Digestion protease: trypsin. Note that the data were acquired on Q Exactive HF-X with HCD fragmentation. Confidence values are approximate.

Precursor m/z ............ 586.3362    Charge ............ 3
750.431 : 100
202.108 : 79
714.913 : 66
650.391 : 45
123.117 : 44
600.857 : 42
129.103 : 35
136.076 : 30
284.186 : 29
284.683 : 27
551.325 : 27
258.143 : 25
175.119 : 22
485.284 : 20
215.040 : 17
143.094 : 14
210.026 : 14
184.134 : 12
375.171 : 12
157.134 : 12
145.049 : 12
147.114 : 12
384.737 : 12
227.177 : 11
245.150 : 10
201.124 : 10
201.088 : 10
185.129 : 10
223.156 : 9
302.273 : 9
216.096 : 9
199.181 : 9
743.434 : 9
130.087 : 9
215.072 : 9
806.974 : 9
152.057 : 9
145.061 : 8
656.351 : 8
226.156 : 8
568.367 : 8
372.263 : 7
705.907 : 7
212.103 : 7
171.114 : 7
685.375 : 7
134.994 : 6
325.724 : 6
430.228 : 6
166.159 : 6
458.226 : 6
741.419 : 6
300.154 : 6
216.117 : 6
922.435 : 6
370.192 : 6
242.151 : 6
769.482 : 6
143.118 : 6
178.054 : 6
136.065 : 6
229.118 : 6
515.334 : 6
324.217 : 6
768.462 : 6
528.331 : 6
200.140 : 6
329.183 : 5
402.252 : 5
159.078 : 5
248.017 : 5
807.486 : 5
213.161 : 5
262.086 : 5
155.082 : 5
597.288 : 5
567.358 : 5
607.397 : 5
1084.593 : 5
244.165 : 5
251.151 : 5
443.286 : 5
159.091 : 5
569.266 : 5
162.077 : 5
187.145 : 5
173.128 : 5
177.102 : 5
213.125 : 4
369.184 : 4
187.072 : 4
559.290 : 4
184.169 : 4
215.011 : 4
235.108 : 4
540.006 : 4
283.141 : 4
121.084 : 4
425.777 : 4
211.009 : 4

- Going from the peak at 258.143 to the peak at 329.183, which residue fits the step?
  Difference 71.040, in line with alanine (A) (residue mass 71.037).

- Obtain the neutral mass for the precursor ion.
  Taking the proton mass 1.00728 off the m/z and then multiplying by 3 gives 1755.987 Da.

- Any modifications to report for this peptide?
  None to report.

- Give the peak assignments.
  y14++ 750.431, y13++ 714.913, y12++ 650.391, y11++ 600.857, y10++ 551.325, b3+ 258.143, y1+ 175.119, y15++ 806.974, b2+ 145.061, y13-H2O++ 705.907, a5+ 430.228, b5+ 458.226, y14-H2O++ 741.419, int AEV 300.154, int GLA 242.151, b4+ 329.183, y8++ 443.286

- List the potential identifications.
  SGLAEVVSEVSLALARR
Match confidence: almost certain

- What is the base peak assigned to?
  The ion observed at m/z 750.431 is y14++. It represents the last 14 residues (AEVVSEVSLALARR), charge 2+.